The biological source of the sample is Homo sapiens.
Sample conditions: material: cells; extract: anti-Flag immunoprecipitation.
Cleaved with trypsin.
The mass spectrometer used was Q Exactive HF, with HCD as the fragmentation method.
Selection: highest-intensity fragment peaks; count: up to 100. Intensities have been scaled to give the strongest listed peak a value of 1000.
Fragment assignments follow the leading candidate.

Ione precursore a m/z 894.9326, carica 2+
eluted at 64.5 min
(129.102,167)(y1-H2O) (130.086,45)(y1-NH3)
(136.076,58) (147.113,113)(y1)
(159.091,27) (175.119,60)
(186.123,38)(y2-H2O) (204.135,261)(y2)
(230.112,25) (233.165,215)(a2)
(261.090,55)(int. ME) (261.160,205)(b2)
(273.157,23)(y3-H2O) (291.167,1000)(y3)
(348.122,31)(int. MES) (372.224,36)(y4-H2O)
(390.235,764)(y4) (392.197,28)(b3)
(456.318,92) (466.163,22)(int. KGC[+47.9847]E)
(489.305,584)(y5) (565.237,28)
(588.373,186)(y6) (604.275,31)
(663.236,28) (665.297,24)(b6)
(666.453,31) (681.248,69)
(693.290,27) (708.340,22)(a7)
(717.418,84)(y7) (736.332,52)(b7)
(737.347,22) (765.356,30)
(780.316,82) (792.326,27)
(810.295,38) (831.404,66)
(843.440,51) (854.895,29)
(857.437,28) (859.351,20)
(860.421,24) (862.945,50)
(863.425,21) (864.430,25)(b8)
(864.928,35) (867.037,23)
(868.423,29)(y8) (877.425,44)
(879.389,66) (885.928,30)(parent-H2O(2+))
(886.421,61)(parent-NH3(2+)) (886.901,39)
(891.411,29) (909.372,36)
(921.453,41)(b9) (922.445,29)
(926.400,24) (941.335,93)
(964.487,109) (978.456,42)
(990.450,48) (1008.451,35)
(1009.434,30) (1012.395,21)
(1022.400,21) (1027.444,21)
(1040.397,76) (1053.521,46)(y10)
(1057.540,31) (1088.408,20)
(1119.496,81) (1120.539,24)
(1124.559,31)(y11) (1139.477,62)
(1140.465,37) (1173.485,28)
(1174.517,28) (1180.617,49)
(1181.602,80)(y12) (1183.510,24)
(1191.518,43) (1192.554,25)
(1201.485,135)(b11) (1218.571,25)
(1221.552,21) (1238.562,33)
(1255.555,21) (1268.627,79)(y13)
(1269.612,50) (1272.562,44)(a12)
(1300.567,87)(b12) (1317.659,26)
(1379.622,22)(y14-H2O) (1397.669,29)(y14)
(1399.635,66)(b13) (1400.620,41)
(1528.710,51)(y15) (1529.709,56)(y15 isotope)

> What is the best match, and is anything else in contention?
FIMESGAKGC[+47.9847]EVVVSGK
Match probability: 90%

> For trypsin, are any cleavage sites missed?
1, namely after K8.

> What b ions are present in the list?
b2, b3, b6, b7, b8, b9, b11, b12 and b13.

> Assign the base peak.
The signal at m/z 291.167 is annotated y3: the last 3 residues (SGK), charge 1+.

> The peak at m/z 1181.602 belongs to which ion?
The ion at m/z 1181.602 is y12, corresponding to the last 12 residues (GAKGCEVVVSGK), charge 1+.